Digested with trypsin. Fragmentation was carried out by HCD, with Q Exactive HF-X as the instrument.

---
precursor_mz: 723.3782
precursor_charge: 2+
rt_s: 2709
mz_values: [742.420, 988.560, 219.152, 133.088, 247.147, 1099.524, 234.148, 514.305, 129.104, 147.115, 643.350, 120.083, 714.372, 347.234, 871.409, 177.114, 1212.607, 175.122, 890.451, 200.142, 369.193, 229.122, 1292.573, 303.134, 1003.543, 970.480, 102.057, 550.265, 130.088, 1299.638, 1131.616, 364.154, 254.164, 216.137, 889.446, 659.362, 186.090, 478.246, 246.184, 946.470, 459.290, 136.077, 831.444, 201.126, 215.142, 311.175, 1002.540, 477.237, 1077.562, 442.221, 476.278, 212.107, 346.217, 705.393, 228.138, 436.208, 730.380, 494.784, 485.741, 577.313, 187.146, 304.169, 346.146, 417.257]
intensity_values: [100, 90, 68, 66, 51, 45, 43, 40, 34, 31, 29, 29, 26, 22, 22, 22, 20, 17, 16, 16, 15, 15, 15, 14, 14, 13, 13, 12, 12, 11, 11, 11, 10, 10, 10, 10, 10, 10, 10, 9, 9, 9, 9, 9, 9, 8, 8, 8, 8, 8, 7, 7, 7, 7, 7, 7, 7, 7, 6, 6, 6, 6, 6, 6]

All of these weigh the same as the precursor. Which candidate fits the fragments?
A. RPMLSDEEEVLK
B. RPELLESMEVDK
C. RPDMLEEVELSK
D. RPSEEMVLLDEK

Which one? C, RPDMLEEVELSK.

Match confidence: 0.99
What each peak is: 147.115 (y(1)); 234.148 (y(2)); 347.234 (y(3)); 476.278 (y(4)); 1077.562 (y(9)); 254.164 (b(2)); 369.193 (b(3)); 871.409 (b(7)); 436.208 (b(7)(2+)); 970.480 (b(8)); 485.741 (b(8)(2+)); 1099.524 (b(9)); 550.265 (b(9)(2+)); 1212.607 (b(10)); 1299.638 (b(11)); 129.104 (y(1)-H2O); 130.088 (y(1)-NH3); 216.137 (y(2)-H2O); 714.372 (prec-H2O(2+)); 102.057 (E immonium)